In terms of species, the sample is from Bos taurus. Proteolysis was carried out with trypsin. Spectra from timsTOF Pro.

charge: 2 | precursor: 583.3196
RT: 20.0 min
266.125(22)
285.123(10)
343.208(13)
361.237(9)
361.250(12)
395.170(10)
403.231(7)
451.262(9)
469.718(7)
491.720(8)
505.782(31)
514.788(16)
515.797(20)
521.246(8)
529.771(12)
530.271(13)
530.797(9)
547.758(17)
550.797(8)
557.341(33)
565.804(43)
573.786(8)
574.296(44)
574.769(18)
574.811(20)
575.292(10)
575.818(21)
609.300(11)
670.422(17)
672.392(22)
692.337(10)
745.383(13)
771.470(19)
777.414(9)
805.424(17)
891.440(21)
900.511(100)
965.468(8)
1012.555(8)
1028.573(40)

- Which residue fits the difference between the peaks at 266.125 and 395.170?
  Gap of 129.045 observed, consistent with residue mass 129.043 for glutamine (Q) with deamidation.

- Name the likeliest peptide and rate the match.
  HQQ[Deamidated]TITIPAR
ID confidence: almost certain
Next best: n/a

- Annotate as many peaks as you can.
  266.125 b2, 343.208 y3, 395.170 b3, 505.782 y9-18(2+), 514.788 y9(2+), 557.341 y5, 574.811 prec-17(2+), 609.300 b5, 670.422 y6, 692.337 b6-18, 771.470 y7, 805.424 b7-18, 900.511 y8, 1028.573 y9

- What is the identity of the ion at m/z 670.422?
  Ion: y6. m/z: 670.422. Corresponds to the last 6 residues (ITIPAR), charge 1+.

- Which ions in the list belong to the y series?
  y3, y5, y6, y7, y8 and y9.